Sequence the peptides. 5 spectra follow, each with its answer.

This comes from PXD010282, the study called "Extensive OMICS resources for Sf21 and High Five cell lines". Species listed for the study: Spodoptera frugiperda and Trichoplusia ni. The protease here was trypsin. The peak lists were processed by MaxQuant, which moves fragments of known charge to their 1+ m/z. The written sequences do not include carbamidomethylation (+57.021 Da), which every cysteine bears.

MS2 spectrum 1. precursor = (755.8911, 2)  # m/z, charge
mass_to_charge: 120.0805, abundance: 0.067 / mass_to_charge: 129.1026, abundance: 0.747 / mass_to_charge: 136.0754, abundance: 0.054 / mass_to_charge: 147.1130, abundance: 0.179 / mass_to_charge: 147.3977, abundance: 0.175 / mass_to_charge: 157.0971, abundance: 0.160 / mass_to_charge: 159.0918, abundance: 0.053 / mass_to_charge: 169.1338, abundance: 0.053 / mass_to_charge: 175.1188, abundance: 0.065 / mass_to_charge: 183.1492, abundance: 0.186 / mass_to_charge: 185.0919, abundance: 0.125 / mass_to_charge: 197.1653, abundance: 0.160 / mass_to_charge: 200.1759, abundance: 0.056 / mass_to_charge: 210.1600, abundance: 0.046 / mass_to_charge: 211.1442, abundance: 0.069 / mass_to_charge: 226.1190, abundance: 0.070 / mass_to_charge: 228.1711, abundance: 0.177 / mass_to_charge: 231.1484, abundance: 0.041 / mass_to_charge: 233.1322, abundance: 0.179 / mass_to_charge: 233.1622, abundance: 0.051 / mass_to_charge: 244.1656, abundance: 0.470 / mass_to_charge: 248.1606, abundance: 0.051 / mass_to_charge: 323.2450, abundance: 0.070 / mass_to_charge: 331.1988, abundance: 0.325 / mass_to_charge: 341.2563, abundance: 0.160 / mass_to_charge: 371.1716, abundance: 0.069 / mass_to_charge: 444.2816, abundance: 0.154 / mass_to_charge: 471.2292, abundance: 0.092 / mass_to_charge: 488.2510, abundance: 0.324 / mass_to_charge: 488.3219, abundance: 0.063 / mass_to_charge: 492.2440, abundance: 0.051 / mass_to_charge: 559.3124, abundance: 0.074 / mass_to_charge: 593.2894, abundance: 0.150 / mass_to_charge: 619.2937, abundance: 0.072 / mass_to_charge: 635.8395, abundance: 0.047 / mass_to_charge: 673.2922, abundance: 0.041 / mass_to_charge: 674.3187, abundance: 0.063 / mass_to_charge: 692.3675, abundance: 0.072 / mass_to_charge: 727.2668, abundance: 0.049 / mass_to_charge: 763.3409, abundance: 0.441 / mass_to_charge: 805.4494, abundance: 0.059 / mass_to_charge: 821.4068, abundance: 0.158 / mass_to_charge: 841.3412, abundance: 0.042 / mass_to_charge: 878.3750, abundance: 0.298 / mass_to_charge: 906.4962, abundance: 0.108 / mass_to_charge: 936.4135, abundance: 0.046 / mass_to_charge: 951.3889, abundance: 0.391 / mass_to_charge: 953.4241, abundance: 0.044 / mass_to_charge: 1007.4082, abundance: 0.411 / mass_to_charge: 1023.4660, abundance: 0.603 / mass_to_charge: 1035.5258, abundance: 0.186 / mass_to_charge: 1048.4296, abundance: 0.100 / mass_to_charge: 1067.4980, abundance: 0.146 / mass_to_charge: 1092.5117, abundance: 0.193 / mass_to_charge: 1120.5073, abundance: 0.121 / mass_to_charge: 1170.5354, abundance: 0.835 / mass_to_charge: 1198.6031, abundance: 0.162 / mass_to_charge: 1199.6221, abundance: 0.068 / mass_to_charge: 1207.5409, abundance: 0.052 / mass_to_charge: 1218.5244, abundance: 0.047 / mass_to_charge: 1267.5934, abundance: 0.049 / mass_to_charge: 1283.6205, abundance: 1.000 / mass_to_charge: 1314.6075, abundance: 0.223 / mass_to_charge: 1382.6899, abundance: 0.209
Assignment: KVIFSDFDDISPK
Match confidence: almost certain, 99%
Modifications: none
Share of listed intensity explained: 53%
Species: Trichoplusia ni
Peak labels:
mass_to_charge: 120.0805, abundance: 0.067, id: F immonium / mass_to_charge: 129.1026, abundance: 0.747, id: y1-H2O / mass_to_charge: 136.0754, abundance: 0.054, id: n/a / mass_to_charge: 147.1130, abundance: 0.179, id: y1 / mass_to_charge: 147.3977, abundance: 0.175, id: n/a / mass_to_charge: 157.0971, abundance: 0.160, id: SP-CO internal / mass_to_charge: 159.0918, abundance: 0.053, id: n/a / mass_to_charge: 169.1338, abundance: 0.053, id: n/a / mass_to_charge: 175.1188, abundance: 0.065, id: n/a / mass_to_charge: 183.1492, abundance: 0.186, id: n/a / mass_to_charge: 185.0919, abundance: 0.125, id: SP internal / mass_to_charge: 197.1653, abundance: 0.160, id: n/a / mass_to_charge: 200.1759, abundance: 0.056, id: a2 / mass_to_charge: 210.1600, abundance: 0.046, id: b2-H2O / mass_to_charge: 211.1442, abundance: 0.069, id: b2-NH3 / mass_to_charge: 226.1190, abundance: 0.070, id: n/a / mass_to_charge: 228.1711, abundance: 0.177, id: b2 / mass_to_charge: 231.1484, abundance: 0.041, id: n/a / mass_to_charge: 233.1322, abundance: 0.179, id: n/a / mass_to_charge: 233.1622, abundance: 0.051, id: n/a / mass_to_charge: 244.1656, abundance: 0.470, id: y2 / mass_to_charge: 248.1606, abundance: 0.051, id: n/a / mass_to_charge: 323.2450, abundance: 0.070, id: b3-H2O / mass_to_charge: 331.1988, abundance: 0.325, id: y3 / mass_to_charge: 341.2563, abundance: 0.160, id: b3 / mass_to_charge: 371.1716, abundance: 0.069, id: n/a / mass_to_charge: 444.2816, abundance: 0.154, id: y4 / mass_to_charge: 471.2292, abundance: 0.092, id: n/a / mass_to_charge: 488.2510, abundance: 0.324, id: n/a / mass_to_charge: 488.3219, abundance: 0.063, id: b4 / mass_to_charge: 492.2440, abundance: 0.051, id: n/a / mass_to_charge: 559.3124, abundance: 0.074, id: y5 / mass_to_charge: 593.2894, abundance: 0.150, id: n/a / mass_to_charge: 619.2937, abundance: 0.072, id: n/a / mass_to_charge: 635.8395, abundance: 0.047, id: n/a / mass_to_charge: 673.2922, abundance: 0.041, id: n/a / mass_to_charge: 674.3187, abundance: 0.063, id: n/a / mass_to_charge: 692.3675, abundance: 0.072, id: n/a / mass_to_charge: 727.2668, abundance: 0.049, id: n/a / mass_to_charge: 763.3409, abundance: 0.441, id: n/a / mass_to_charge: 805.4494, abundance: 0.059, id: n/a / mass_to_charge: 821.4068, abundance: 0.158, id: y7 / mass_to_charge: 841.3412, abundance: 0.042, id: n/a / mass_to_charge: 878.3750, abundance: 0.298, id: n/a / mass_to_charge: 906.4962, abundance: 0.108, id: n/a / mass_to_charge: 936.4135, abundance: 0.046, id: n/a / mass_to_charge: 951.3889, abundance: 0.391, id: n/a / mass_to_charge: 953.4241, abundance: 0.044, id: n/a / mass_to_charge: 1007.4082, abundance: 0.411, id: n/a / mass_to_charge: 1023.4660, abundance: 0.603, id: y9 / mass_to_charge: 1035.5258, abundance: 0.186, id: n/a / mass_to_charge: 1048.4296, abundance: 0.100, id: n/a / mass_to_charge: 1067.4980, abundance: 0.146, id: b9 / mass_to_charge: 1092.5117, abundance: 0.193, id: n/a / mass_to_charge: 1120.5073, abundance: 0.121, id: n/a / mass_to_charge: 1170.5354, abundance: 0.835, id: y10 / mass_to_charge: 1198.6031, abundance: 0.162, id: n/a / mass_to_charge: 1199.6221, abundance: 0.068, id: n/a / mass_to_charge: 1207.5409, abundance: 0.052, id: n/a / mass_to_charge: 1218.5244, abundance: 0.047, id: n/a / mass_to_charge: 1267.5934, abundance: 0.049, id: n/a / mass_to_charge: 1283.6205, abundance: 1.000, id: y11 / mass_to_charge: 1314.6075, abundance: 0.223, id: n/a / mass_to_charge: 1382.6899, abundance: 0.209, id: y12

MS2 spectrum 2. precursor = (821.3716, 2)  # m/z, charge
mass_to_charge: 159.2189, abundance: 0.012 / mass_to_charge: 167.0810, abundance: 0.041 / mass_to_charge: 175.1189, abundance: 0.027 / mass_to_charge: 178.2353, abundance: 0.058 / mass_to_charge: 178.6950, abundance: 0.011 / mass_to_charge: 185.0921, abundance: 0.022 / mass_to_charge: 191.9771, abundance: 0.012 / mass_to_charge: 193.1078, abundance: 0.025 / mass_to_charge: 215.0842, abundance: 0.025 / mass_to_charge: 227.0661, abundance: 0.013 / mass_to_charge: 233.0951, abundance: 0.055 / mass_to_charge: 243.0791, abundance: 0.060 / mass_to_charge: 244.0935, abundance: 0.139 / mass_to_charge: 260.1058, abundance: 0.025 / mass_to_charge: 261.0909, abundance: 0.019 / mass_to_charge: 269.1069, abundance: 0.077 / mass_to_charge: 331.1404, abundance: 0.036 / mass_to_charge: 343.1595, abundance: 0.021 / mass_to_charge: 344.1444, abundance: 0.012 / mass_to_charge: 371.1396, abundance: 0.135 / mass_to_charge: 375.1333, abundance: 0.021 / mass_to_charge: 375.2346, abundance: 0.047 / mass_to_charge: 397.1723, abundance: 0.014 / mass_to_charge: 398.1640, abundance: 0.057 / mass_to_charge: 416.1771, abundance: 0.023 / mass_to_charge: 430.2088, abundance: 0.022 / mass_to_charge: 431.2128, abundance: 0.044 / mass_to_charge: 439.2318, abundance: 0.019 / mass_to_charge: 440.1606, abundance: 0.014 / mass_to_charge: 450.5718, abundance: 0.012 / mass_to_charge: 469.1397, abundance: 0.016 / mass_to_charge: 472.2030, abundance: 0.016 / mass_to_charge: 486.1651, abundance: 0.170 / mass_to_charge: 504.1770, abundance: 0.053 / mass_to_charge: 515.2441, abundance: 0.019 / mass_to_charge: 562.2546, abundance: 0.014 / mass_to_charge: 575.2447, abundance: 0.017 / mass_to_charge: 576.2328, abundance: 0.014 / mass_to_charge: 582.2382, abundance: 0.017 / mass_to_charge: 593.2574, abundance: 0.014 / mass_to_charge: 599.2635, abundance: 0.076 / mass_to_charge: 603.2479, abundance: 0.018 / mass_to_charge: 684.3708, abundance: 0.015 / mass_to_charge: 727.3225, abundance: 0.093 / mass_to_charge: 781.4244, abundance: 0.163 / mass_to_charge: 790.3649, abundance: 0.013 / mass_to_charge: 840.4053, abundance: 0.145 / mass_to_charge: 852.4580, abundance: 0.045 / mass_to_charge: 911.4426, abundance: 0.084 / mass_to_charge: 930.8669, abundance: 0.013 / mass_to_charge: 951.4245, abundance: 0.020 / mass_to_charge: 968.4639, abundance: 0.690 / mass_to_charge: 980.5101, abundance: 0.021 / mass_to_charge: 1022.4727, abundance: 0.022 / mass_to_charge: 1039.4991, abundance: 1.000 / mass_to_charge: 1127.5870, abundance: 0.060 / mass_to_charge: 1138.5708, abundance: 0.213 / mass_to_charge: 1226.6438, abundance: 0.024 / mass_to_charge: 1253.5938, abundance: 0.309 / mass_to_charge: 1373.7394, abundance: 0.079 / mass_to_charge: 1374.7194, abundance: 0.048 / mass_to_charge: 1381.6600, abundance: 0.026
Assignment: EMQDVAGALQCYTR
Match confidence: almost certain, 99%
Modifications: only the fixed ones
Share of listed intensity explained: 74%
Peak labels:
mass_to_charge: 159.2189, abundance: 0.012, id: n/a / mass_to_charge: 167.0810, abundance: 0.041, id: n/a / mass_to_charge: 175.1189, abundance: 0.027, id: y1 / mass_to_charge: 178.2353, abundance: 0.058, id: n/a / mass_to_charge: 178.6950, abundance: 0.011, id: n/a / mass_to_charge: 185.0921, abundance: 0.022, id: n/a / mass_to_charge: 191.9771, abundance: 0.012, id: n/a / mass_to_charge: 193.1078, abundance: 0.025, id: n/a / mass_to_charge: 215.0842, abundance: 0.025, id: n/a / mass_to_charge: 227.0661, abundance: 0.013, id: n/a / mass_to_charge: 233.0951, abundance: 0.055, id: a2 / mass_to_charge: 243.0791, abundance: 0.060, id: b2-H2O / mass_to_charge: 244.0935, abundance: 0.139, id: QD internal / mass_to_charge: 260.1058, abundance: 0.025, id: MQ internal / mass_to_charge: 261.0909, abundance: 0.019, id: b2 / mass_to_charge: 269.1069, abundance: 0.077, id: n/a / mass_to_charge: 331.1404, abundance: 0.036, id: n/a / mass_to_charge: 343.1595, abundance: 0.021, id: QDV internal / mass_to_charge: 344.1444, abundance: 0.012, id: n/a / mass_to_charge: 371.1396, abundance: 0.135, id: b3-H2O / mass_to_charge: 375.1333, abundance: 0.021, id: MQD internal / mass_to_charge: 375.2346, abundance: 0.047, id: n/a / mass_to_charge: 397.1723, abundance: 0.014, id: n/a / mass_to_charge: 398.1640, abundance: 0.057, id: n/a / mass_to_charge: 416.1771, abundance: 0.023, id: n/a / mass_to_charge: 430.2088, abundance: 0.022, id: n/a / mass_to_charge: 431.2128, abundance: 0.044, id: n/a / mass_to_charge: 439.2318, abundance: 0.019, id: y3 / mass_to_charge: 440.1606, abundance: 0.014, id: n/a / mass_to_charge: 450.5718, abundance: 0.012, id: n/a / mass_to_charge: 469.1397, abundance: 0.016, id: n/a / mass_to_charge: 472.2030, abundance: 0.016, id: n/a / mass_to_charge: 486.1651, abundance: 0.170, id: b4-H2O / mass_to_charge: 504.1770, abundance: 0.053, id: b4 / mass_to_charge: 515.2441, abundance: 0.019, id: n/a / mass_to_charge: 562.2546, abundance: 0.014, id: n/a / mass_to_charge: 575.2447, abundance: 0.017, id: n/a / mass_to_charge: 576.2328, abundance: 0.014, id: n/a / mass_to_charge: 582.2382, abundance: 0.017, id: y4-NH3 / mass_to_charge: 593.2574, abundance: 0.014, id: n/a / mass_to_charge: 599.2635, abundance: 0.076, id: y4 / mass_to_charge: 603.2479, abundance: 0.018, id: b5 / mass_to_charge: 684.3708, abundance: 0.015, id: n/a / mass_to_charge: 727.3225, abundance: 0.093, id: y5 / mass_to_charge: 781.4244, abundance: 0.163, id: n/a / mass_to_charge: 790.3649, abundance: 0.013, id: n/a / mass_to_charge: 840.4053, abundance: 0.145, id: y6 / mass_to_charge: 852.4580, abundance: 0.045, id: n/a / mass_to_charge: 911.4426, abundance: 0.084, id: y7 / mass_to_charge: 930.8669, abundance: 0.013, id: n/a / mass_to_charge: 951.4245, abundance: 0.020, id: n/a / mass_to_charge: 968.4639, abundance: 0.690, id: y8 / mass_to_charge: 980.5101, abundance: 0.021, id: n/a / mass_to_charge: 1022.4727, abundance: 0.022, id: y9-NH3 / mass_to_charge: 1039.4991, abundance: 1.000, id: y9 / mass_to_charge: 1127.5870, abundance: 0.060, id: n/a / mass_to_charge: 1138.5708, abundance: 0.213, id: y10 / mass_to_charge: 1226.6438, abundance: 0.024, id: n/a / mass_to_charge: 1253.5938, abundance: 0.309, id: y11 / mass_to_charge: 1373.7394, abundance: 0.079, id: n/a / mass_to_charge: 1374.7194, abundance: 0.048, id: n/a / mass_to_charge: 1381.6600, abundance: 0.026, id: y12

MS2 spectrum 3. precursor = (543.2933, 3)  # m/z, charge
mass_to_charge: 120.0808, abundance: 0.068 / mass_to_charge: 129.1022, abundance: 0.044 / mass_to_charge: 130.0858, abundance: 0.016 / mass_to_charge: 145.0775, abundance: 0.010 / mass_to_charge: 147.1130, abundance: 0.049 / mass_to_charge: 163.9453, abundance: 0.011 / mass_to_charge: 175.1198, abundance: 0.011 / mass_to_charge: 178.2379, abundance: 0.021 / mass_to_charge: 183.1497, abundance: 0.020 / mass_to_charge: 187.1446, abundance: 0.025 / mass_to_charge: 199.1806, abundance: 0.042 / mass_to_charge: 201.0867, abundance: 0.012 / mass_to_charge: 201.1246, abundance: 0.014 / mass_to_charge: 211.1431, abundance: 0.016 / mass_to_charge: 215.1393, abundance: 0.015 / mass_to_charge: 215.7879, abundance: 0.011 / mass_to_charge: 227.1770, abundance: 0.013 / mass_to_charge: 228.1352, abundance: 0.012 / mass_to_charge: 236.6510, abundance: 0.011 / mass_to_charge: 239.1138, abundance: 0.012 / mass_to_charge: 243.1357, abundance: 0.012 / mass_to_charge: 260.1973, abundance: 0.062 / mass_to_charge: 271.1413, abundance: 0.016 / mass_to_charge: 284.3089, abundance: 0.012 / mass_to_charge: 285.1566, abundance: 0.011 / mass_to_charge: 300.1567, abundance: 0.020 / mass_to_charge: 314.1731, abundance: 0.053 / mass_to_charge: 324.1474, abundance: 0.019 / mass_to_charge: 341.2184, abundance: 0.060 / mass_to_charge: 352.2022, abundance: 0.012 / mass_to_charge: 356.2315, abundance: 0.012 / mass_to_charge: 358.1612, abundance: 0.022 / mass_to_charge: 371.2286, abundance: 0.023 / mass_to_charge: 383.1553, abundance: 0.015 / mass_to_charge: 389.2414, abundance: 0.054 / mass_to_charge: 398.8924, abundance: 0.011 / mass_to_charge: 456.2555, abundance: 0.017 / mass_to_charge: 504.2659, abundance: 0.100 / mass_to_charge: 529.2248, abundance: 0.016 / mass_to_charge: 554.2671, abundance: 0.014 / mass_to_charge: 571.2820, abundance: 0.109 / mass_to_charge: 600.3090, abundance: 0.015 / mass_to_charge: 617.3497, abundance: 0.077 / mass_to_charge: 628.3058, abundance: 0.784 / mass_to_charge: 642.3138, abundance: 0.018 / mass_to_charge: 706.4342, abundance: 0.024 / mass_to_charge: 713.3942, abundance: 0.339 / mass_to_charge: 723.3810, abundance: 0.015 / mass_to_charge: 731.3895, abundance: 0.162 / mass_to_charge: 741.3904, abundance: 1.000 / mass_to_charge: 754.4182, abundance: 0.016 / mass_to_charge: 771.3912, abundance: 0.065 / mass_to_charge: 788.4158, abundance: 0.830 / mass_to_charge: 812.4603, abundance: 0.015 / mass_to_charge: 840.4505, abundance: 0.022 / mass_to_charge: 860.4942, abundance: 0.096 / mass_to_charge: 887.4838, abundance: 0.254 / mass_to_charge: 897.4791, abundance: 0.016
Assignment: RLGEDGLVGNLDELK
Match confidence: almost certain, 99%
Modifications: none
Share of listed intensity explained: 86%
Species: Trichoplusia ni
Peak labels:
mass_to_charge: 120.0808, abundance: 0.068, id: n/a / mass_to_charge: 129.1022, abundance: 0.044, id: y1-H2O / mass_to_charge: 130.0858, abundance: 0.016, id: y1-NH3 / mass_to_charge: 145.0775, abundance: 0.010, id: n/a / mass_to_charge: 147.1130, abundance: 0.049, id: y1 / mass_to_charge: 163.9453, abundance: 0.011, id: n/a / mass_to_charge: 175.1198, abundance: 0.011, id: n/a / mass_to_charge: 178.2379, abundance: 0.021, id: n/a / mass_to_charge: 183.1497, abundance: 0.020, id: n/a / mass_to_charge: 187.1446, abundance: 0.025, id: n/a / mass_to_charge: 199.1806, abundance: 0.042, id: n/a / mass_to_charge: 201.0867, abundance: 0.012, id: n/a / mass_to_charge: 201.1246, abundance: 0.014, id: n/a / mass_to_charge: 211.1431, abundance: 0.016, id: n/a / mass_to_charge: 215.1393, abundance: 0.015, id: EL-CO internal / mass_to_charge: 215.7879, abundance: 0.011, id: n/a / mass_to_charge: 227.1770, abundance: 0.013, id: n/a / mass_to_charge: 228.1352, abundance: 0.012, id: NL internal / mass_to_charge: 236.6510, abundance: 0.011, id: n/a / mass_to_charge: 239.1138, abundance: 0.012, id: n/a / mass_to_charge: 243.1357, abundance: 0.012, id: EL internal / mass_to_charge: 260.1973, abundance: 0.062, id: y2 / mass_to_charge: 271.1413, abundance: 0.016, id: VGN internal / mass_to_charge: 284.3089, abundance: 0.012, id: n/a / mass_to_charge: 285.1566, abundance: 0.011, id: GNL internal / mass_to_charge: 300.1567, abundance: 0.020, id: LGE internal / mass_to_charge: 314.1731, abundance: 0.053, id: n/a / mass_to_charge: 324.1474, abundance: 0.019, id: n/a / mass_to_charge: 341.2184, abundance: 0.060, id: n/a / mass_to_charge: 352.2022, abundance: 0.012, id: n/a / mass_to_charge: 356.2315, abundance: 0.012, id: n/a / mass_to_charge: 358.1612, abundance: 0.022, id: LDE internal / mass_to_charge: 371.2286, abundance: 0.023, id: y3-H2O / mass_to_charge: 383.1553, abundance: 0.015, id: n/a / mass_to_charge: 389.2414, abundance: 0.054, id: y3 / mass_to_charge: 398.8924, abundance: 0.011, id: n/a / mass_to_charge: 456.2555, abundance: 0.017, id: b4 / mass_to_charge: 504.2659, abundance: 0.100, id: y4 / mass_to_charge: 529.2248, abundance: 0.016, id: n/a / mass_to_charge: 554.2671, abundance: 0.014, id: n/a / mass_to_charge: 571.2820, abundance: 0.109, id: b5 / mass_to_charge: 600.3090, abundance: 0.015, id: a6 / mass_to_charge: 617.3497, abundance: 0.077, id: y5 / mass_to_charge: 628.3058, abundance: 0.784, id: b6 / mass_to_charge: 642.3138, abundance: 0.018, id: n/a / mass_to_charge: 706.4342, abundance: 0.024, id: n/a / mass_to_charge: 713.3942, abundance: 0.339, id: a7 / mass_to_charge: 723.3810, abundance: 0.015, id: b7-H2O / mass_to_charge: 731.3895, abundance: 0.162, id: y6 / mass_to_charge: 741.3904, abundance: 1.000, id: b7 / mass_to_charge: 754.4182, abundance: 0.016, id: n/a / mass_to_charge: 771.3912, abundance: 0.065, id: y7-NH3 / mass_to_charge: 788.4158, abundance: 0.830, id: y7 / mass_to_charge: 812.4603, abundance: 0.015, id: a8 / mass_to_charge: 840.4505, abundance: 0.022, id: b8 / mass_to_charge: 860.4942, abundance: 0.096, id: n/a / mass_to_charge: 887.4838, abundance: 0.254, id: y8 / mass_to_charge: 897.4791, abundance: 0.016, id: b9

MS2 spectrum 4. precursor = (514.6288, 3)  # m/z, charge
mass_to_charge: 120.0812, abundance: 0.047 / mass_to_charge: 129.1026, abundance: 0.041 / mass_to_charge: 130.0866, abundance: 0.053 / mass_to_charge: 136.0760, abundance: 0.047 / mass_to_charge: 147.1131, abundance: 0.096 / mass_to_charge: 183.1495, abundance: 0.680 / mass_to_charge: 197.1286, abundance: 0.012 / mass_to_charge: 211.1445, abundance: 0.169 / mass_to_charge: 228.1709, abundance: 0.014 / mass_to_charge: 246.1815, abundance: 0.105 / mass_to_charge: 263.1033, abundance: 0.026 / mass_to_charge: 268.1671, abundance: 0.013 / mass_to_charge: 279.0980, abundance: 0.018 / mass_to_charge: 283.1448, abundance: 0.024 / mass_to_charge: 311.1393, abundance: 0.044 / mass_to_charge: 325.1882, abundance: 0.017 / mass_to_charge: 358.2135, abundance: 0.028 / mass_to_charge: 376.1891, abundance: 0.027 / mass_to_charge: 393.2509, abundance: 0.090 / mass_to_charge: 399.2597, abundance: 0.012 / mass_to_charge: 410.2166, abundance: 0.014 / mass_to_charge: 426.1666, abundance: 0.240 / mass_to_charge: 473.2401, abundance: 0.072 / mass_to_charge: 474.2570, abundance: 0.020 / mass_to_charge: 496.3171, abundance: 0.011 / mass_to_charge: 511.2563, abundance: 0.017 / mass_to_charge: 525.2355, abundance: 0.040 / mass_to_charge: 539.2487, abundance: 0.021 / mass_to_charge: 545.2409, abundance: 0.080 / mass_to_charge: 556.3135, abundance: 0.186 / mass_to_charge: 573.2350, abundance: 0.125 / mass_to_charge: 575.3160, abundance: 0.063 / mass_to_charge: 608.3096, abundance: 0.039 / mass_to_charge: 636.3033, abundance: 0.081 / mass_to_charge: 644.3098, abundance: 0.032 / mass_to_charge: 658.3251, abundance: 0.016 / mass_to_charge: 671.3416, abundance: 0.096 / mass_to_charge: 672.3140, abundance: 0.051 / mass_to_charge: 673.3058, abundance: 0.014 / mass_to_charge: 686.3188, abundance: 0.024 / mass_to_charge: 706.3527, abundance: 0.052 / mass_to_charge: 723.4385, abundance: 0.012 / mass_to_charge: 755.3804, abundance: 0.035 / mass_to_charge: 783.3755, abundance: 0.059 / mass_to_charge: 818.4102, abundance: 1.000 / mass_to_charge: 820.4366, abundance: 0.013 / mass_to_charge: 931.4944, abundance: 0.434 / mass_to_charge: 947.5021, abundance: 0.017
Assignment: LTALPVQLMTEAVR
Match confidence: highly likely, 90%
Modifications: none
Share of listed intensity explained: 5%
Species: Trichoplusia ni
Peak labels:
mass_to_charge: 120.0812, abundance: 0.047, id: n/a / mass_to_charge: 129.1026, abundance: 0.041, id: n/a / mass_to_charge: 130.0866, abundance: 0.053, id: n/a / mass_to_charge: 136.0760, abundance: 0.047, id: n/a / mass_to_charge: 147.1131, abundance: 0.096, id: n/a / mass_to_charge: 183.1495, abundance: 0.680, id: n/a / mass_to_charge: 197.1286, abundance: 0.012, id: b2-H2O / mass_to_charge: 211.1445, abundance: 0.169, id: n/a / mass_to_charge: 228.1709, abundance: 0.014, id: n/a / mass_to_charge: 246.1815, abundance: 0.105, id: n/a / mass_to_charge: 263.1033, abundance: 0.026, id: n/a / mass_to_charge: 268.1671, abundance: 0.013, id: b3-H2O / mass_to_charge: 279.0980, abundance: 0.018, id: n/a / mass_to_charge: 283.1448, abundance: 0.024, id: n/a / mass_to_charge: 311.1393, abundance: 0.044, id: n/a / mass_to_charge: 325.1882, abundance: 0.017, id: n/a / mass_to_charge: 358.2135, abundance: 0.028, id: n/a / mass_to_charge: 376.1891, abundance: 0.027, id: n/a / mass_to_charge: 393.2509, abundance: 0.090, id: n/a / mass_to_charge: 399.2597, abundance: 0.012, id: b4 / mass_to_charge: 410.2166, abundance: 0.014, id: y7(2+) / mass_to_charge: 426.1666, abundance: 0.240, id: n/a / mass_to_charge: 473.2401, abundance: 0.072, id: n/a / mass_to_charge: 474.2570, abundance: 0.020, id: y8(2+) / mass_to_charge: 496.3171, abundance: 0.011, id: b5 / mass_to_charge: 511.2563, abundance: 0.017, id: n/a / mass_to_charge: 525.2355, abundance: 0.040, id: n/a / mass_to_charge: 539.2487, abundance: 0.021, id: n/a / mass_to_charge: 545.2409, abundance: 0.080, id: n/a / mass_to_charge: 556.3135, abundance: 0.186, id: n/a / mass_to_charge: 573.2350, abundance: 0.125, id: n/a / mass_to_charge: 575.3160, abundance: 0.063, id: y5 / mass_to_charge: 608.3096, abundance: 0.039, id: n/a / mass_to_charge: 636.3033, abundance: 0.081, id: n/a / mass_to_charge: 644.3098, abundance: 0.032, id: n/a / mass_to_charge: 658.3251, abundance: 0.016, id: n/a / mass_to_charge: 671.3416, abundance: 0.096, id: n/a / mass_to_charge: 672.3140, abundance: 0.051, id: n/a / mass_to_charge: 673.3058, abundance: 0.014, id: n/a / mass_to_charge: 686.3188, abundance: 0.024, id: n/a / mass_to_charge: 706.3527, abundance: 0.052, id: y6 / mass_to_charge: 723.4385, abundance: 0.012, id: b7 / mass_to_charge: 755.3804, abundance: 0.035, id: n/a / mass_to_charge: 783.3755, abundance: 0.059, id: n/a / mass_to_charge: 818.4102, abundance: 1.000, id: n/a / mass_to_charge: 820.4366, abundance: 0.013, id: n/a / mass_to_charge: 931.4944, abundance: 0.434, id: n/a / mass_to_charge: 947.5021, abundance: 0.017, id: y8

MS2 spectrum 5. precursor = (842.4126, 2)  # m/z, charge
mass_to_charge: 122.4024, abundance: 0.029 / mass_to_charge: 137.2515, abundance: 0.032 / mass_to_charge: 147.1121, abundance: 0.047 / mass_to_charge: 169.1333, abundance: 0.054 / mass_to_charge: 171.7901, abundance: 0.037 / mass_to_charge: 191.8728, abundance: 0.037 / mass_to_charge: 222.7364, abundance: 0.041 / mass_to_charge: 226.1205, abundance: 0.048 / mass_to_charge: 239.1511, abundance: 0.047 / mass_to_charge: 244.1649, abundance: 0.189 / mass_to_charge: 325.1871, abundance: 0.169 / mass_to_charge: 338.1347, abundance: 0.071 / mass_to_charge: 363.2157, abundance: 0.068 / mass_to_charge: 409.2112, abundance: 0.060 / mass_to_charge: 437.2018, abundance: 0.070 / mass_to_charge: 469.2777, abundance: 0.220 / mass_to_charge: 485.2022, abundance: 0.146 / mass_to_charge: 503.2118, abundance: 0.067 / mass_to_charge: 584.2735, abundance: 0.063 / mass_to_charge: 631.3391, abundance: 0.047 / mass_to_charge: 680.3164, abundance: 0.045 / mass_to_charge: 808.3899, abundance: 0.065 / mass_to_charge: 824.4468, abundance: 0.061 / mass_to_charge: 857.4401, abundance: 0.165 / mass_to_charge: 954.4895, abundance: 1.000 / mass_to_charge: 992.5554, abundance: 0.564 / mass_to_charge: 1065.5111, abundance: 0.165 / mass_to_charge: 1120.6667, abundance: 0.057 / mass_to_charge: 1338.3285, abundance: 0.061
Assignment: DSAQTVQPPENELQK
Match confidence: highly likely, 90%
Modifications: none
Share of listed intensity explained: 51%
Species: Trichoplusia ni
Peak labels:
mass_to_charge: 122.4024, abundance: 0.029, id: n/a / mass_to_charge: 137.2515, abundance: 0.032, id: n/a / mass_to_charge: 147.1121, abundance: 0.047, id: y1 / mass_to_charge: 169.1333, abundance: 0.054, id: n/a / mass_to_charge: 171.7901, abundance: 0.037, id: n/a / mass_to_charge: 191.8728, abundance: 0.037, id: n/a / mass_to_charge: 222.7364, abundance: 0.041, id: n/a / mass_to_charge: 226.1205, abundance: 0.048, id: QP internal / mass_to_charge: 239.1511, abundance: 0.047, id: n/a / mass_to_charge: 244.1649, abundance: 0.189, id: n/a / mass_to_charge: 325.1871, abundance: 0.169, id: VQP internal / mass_to_charge: 338.1347, abundance: 0.071, id: n/a / mass_to_charge: 363.2157, abundance: 0.068, id: n/a / mass_to_charge: 409.2112, abundance: 0.060, id: n/a / mass_to_charge: 437.2018, abundance: 0.070, id: n/a / mass_to_charge: 469.2777, abundance: 0.220, id: n/a / mass_to_charge: 485.2022, abundance: 0.146, id: b5-H2O / mass_to_charge: 503.2118, abundance: 0.067, id: b5 / mass_to_charge: 584.2735, abundance: 0.063, id: b6-H2O / mass_to_charge: 631.3391, abundance: 0.047, id: y5 / mass_to_charge: 680.3164, abundance: 0.045, id: n/a / mass_to_charge: 808.3899, abundance: 0.065, id: n/a / mass_to_charge: 824.4468, abundance: 0.061, id: n/a / mass_to_charge: 857.4401, abundance: 0.165, id: y7 / mass_to_charge: 954.4895, abundance: 1.000, id: y8 / mass_to_charge: 992.5554, abundance: 0.564, id: n/a / mass_to_charge: 1065.5111, abundance: 0.165, id: y9-NH3 / mass_to_charge: 1120.6667, abundance: 0.057, id: n/a / mass_to_charge: 1338.3285, abundance: 0.061, id: n/a